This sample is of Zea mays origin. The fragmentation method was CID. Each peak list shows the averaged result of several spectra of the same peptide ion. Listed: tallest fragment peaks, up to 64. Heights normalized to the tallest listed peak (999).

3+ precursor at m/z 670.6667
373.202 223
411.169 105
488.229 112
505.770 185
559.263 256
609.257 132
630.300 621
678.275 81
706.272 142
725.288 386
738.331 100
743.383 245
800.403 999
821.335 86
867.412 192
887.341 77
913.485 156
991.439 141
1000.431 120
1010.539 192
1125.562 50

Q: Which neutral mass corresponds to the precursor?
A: 2008.978 Da = 3 × (m/z − 1.00728).

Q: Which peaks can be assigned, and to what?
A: 373.202 -> y(3)+ | 488.229 -> y(4)+ | 505.770 -> y(10)++ | 559.263 -> y(5)+ | 609.257 -> int. PGGSYF | 630.300 -> y(6)+ | 738.331 -> b(7)+ | 743.383 -> y(7)+ | 800.403 -> y(8)+ | 867.412 -> y(17)++ | 913.485 -> y(9)+ | 1000.431 -> b(9)+ | 1010.539 -> y(10)+ | 1125.562 -> y(11)+

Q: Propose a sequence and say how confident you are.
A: {"LYPGGSYFDPLGLAADPEK": "high"}

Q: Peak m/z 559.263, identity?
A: For m/z 559.263, the assignment is y(5)+: the last 5 residues (ADPEK), charge 1+.

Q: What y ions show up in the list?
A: y3, y4, y5, y6, y7, y8, y9, y10, y11 and y17.